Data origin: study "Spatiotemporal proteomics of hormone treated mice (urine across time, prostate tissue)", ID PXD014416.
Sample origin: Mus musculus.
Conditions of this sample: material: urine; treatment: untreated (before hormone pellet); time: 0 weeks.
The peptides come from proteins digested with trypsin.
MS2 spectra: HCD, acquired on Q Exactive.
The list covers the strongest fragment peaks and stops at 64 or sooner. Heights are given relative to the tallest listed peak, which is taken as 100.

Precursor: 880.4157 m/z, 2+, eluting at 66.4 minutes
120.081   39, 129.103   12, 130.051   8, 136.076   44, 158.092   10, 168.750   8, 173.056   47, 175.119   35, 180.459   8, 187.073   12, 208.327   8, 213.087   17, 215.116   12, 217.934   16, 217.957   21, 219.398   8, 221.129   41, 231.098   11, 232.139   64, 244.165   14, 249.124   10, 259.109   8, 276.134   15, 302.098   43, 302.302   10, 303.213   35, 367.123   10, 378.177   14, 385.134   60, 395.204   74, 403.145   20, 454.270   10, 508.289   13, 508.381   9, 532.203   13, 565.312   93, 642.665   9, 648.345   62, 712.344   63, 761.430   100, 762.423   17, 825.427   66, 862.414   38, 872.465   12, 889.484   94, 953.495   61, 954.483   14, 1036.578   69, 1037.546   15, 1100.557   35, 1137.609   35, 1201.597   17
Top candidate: EKDGETFQLM(ox)GLYGR - 0.99
Calculated monoisotopic mass: 1758.8247 Da; Precursor mass error: -4.5 ppm; Share of listed intensity explained: 73%; Bonds covered: 10 of 14; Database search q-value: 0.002; Cleavage: one end was not made by the enzyme; Order not shown by the fragments: E1-E5
Peak annotations: 175.119 (y1); 232.139 (y2); 395.204 (y3); 508.289 (y4); 565.312 (y5); 712.344 (y6); 825.427 (y7); 953.495 (y8); 1100.557 (y9); 1201.597 (y10); 158.092 (y1-NH3); 215.116 (y2-NH3); 378.177 (y3-NH3); 648.345 (y6-CH4SO); 761.430 (y7-CH4SO); 889.484 (y8-CH4SO); 1137.609 (y10-CH4SO); 173.056 (DG internal); 187.073 (GE internal); 213.087 (ET-H2O internal); 221.129 (TF-CO internal); 231.098 (ET internal); 249.124 (TF internal); 276.134 (FQ internal); 302.098 (DGE internal); 403.145 (DGET internal); 120.081 (Imm-F); 136.076 (Imm-Y)